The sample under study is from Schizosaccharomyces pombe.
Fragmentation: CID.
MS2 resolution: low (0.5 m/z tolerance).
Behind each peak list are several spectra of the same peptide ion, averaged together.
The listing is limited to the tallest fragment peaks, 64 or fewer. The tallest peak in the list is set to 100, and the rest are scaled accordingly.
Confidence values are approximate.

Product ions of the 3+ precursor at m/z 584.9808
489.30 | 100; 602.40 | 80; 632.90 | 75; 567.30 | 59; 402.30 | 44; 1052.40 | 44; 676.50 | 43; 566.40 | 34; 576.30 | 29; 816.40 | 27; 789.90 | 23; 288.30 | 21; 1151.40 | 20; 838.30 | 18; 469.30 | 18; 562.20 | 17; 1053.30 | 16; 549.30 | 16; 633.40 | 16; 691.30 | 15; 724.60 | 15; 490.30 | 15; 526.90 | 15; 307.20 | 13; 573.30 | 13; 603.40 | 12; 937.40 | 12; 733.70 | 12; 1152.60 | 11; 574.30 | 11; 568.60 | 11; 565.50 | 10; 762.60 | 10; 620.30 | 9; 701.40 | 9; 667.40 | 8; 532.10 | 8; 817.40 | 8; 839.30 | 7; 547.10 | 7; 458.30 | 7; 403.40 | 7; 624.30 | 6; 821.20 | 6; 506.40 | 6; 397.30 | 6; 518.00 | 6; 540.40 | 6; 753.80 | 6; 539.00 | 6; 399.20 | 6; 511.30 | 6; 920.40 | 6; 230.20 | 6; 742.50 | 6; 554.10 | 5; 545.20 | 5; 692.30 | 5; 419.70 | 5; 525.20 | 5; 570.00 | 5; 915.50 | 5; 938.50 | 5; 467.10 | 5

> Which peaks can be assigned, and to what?
  288.30 y_2 +IR
  402.30 y_3 +N
  489.30 y_4 +S
  602.40 y_5 +L
  701.40 y_6 +V
  816.40 y_7 +D
  915.50 y_8 +V
  458.30 y_8²⁺
  532.10 y_9²⁺ +F
  567.30 y_10²⁺ +A
  762.60 y_13²⁺ +YLN
  230.20 b_2 +TQ
  506.40 b_4 +YL
  620.30 b_5 +N
  691.30 b_6 +A
  838.30 b_7 +F
  419.70 b_7²⁺
  937.40 b_8 +V
  469.30 b_8²⁺
  1052.40 b_9 +D
  526.90 b_9²⁺
  1151.40 b_10 +V
  576.30 b_10²⁺
  632.90 b_11²⁺ +L
  676.50 b_12²⁺ +S
  733.70 b_13²⁺ +N
  789.90 b_14²⁺ +I
  920.40 b_8-NH3
  667.40 b_12-H2O²⁺
  724.60 b_13-H2O²⁺
  403.40 y_3+i
  490.30 y_4+i
  603.40 y_5+i
  692.30 b_6+i
  817.40 y_7+i
  839.30 b_7+i
  938.50 b_8+i
  1053.30 b_9+i
  1152.60 b_10+i

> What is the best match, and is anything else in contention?
TQYLNAFVDVLSNIR (confidence 0.99)

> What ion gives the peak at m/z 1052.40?
Assignment for m/z 1052.40: b_9, i.e. the first 9 residues (TQYLNAFVD), charge 1+.

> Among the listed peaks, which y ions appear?
y2, y3, y4, y5, y6, y7, y8, y9, y10 and y13.